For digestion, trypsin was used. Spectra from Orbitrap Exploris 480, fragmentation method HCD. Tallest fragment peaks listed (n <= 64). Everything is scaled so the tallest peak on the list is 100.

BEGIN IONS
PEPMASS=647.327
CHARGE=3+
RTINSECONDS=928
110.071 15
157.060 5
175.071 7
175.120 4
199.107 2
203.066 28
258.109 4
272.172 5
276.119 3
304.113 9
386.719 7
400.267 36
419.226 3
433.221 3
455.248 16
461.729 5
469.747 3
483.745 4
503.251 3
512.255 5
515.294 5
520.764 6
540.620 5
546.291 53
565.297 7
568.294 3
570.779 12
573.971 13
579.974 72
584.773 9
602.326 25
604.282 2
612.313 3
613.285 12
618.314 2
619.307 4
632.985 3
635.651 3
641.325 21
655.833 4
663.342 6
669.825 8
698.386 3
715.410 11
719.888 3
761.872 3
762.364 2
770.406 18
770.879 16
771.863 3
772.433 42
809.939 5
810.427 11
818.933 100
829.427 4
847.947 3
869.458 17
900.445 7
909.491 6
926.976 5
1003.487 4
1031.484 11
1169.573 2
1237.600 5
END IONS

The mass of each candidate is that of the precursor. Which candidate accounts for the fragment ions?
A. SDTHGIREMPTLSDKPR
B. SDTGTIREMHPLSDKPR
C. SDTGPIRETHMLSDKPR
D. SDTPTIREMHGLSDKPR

Option D. Matching the b and y ions to the spectrum gives 13 for A, 13 for B, 13 for C and 25 for D.

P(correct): 0.99
Annotated peaks:
imm H: 110.07
a2: 175.07
y1: 175.12
internal TP: 199.11
b2: 203.07
y2: 272.17
a3: 276.12
b3: 304.11
y7(2+): 386.72
y3: 400.27
y8(2+): 455.25
y9-17(2+): 512.26
y4: 515.29
y9(2+): 520.76
y14(3+): 546.29
y15(3+): 579.97
b10(2+): 584.77
y5: 602.33
b11-18(2+): 604.28
b11(2+): 613.29
y16(3+): 618.31
parent-18(3+): 641.33
y11(2+): 663.34
b12(2+): 669.83
y6-17: 698.39
y6: 715.41
y12(2+): 719.89
y13(2+): 770.41
y7: 772.43
y14-17(2+): 810.43
y14(2+): 818.93
y15(2+): 869.46
b8: 900.45
y8: 909.49
y16(2+): 926.98
a9: 1003.49
b9: 1031.48
y10: 1169.57